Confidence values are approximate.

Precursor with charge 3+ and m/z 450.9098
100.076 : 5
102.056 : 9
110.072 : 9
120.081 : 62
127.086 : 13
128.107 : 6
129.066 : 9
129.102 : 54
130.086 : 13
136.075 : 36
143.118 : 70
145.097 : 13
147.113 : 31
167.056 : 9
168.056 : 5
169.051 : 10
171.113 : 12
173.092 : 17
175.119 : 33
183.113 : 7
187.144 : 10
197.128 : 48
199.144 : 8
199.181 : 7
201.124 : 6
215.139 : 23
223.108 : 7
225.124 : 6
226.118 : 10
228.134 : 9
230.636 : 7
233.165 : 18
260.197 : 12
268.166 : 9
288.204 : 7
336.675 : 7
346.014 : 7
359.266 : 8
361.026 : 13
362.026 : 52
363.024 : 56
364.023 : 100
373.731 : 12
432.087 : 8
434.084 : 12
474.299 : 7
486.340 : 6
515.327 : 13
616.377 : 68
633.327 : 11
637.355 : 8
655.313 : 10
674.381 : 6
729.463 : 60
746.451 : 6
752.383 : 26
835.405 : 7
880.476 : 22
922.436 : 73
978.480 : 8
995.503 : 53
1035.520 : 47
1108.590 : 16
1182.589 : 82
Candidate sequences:
* ELIDKDYDVIK | 99%
Modified residues: none
Formula: C61H99N13O21
Backbone bonds with an ion: 8 of 10
Protein: Threonine--tRNA ligase (thrS, Q9I099)
Precursor neutral mass: 1349.708 Da
Peak labels: 129.10 -> y1-H2O | 995.50 -> y8 | 136.08 -> immonium Y | 147.11 -> y1 | 752.38 -> y6 | 215.14 -> a2 | 880.48 -> y7 | 1108.59 -> y9 | 130.09 -> y1-NH3 | 260.20 -> y2 | 102.06 -> a1 | 359.27 -> y3 | 978.48 -> y8-NH3 | 637.36 -> y5 | 225.12 -> b2-H2O

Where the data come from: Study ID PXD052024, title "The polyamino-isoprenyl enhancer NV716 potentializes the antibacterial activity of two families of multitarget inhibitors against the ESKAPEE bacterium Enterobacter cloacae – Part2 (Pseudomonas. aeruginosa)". Sample organism: Pseudomonas aeruginosa BWHPSA046. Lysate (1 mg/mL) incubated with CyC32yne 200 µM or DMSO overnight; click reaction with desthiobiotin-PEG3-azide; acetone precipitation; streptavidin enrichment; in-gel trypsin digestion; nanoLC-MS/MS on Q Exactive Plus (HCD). Sample details: strain: PAO1; material: total cell lysate; extract: streptavidin enrichment of desthiobiotin-clicked proteins. Digest: trypsin. The spectra were recorded on Q Exactive Plus. Charge deconvolution was applied to those fragments whose charge was readable.